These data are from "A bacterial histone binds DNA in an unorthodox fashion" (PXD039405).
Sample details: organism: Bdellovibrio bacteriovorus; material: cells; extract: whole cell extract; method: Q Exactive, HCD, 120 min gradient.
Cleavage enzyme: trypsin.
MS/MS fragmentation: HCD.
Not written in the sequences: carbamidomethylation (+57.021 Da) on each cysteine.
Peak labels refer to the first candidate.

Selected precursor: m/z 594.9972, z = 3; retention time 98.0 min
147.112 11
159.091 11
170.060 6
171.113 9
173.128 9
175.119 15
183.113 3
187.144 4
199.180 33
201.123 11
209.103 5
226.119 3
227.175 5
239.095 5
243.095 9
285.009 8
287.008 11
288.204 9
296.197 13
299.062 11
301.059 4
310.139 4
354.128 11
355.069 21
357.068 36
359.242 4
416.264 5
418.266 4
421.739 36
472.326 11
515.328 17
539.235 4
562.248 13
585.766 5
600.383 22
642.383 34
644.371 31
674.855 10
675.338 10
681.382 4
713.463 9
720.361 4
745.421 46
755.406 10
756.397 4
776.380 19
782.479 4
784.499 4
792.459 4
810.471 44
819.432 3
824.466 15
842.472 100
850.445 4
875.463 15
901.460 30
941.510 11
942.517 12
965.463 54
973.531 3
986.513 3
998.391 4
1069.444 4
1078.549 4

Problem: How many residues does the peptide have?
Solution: 16 residues.

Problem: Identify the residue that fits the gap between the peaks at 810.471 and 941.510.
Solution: gap=131.039; residue=methionine (M); residue mass=131.040

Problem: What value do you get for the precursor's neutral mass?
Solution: Computed: 1781.970 Da. Method: (m/z − 1.00728) × 3.

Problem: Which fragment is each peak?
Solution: 175.119 (y1 +R); 288.204 (y2 +L); 416.264 (y3 +Q); 515.328 (y4 +V); 644.371 (y5 +E); 745.421 (y6 +T); 842.472 (y7 +P); 421.739 (y7++); 642.383 (b6); 810.471 (b8 +PA); 941.510 (b9 +M); 824.466 (y7-H2O); 819.432 (y15-NH3++); 792.459 (b8-H2O); 782.479 (a8); 226.119 (int(GPA)); 942.517 (b9 M+1)

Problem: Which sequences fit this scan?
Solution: KIEITGPAMPTEVQLR
Estimated confidence: 0.99

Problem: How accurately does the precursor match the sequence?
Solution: Error in ppm: -0.7 (calculated m/z 594.9976).

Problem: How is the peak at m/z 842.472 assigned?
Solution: m/z: 842.472 | Ion: y7 | Description: the last 7 residues (PTEVQLR), charge 1+

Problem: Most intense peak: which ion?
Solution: The ion at m/z 842.472 is y7, corresponding to the last 7 residues (PTEVQLR), charge 1+.

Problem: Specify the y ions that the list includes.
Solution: y1, y2, y3, y4, y5, y6 and y7.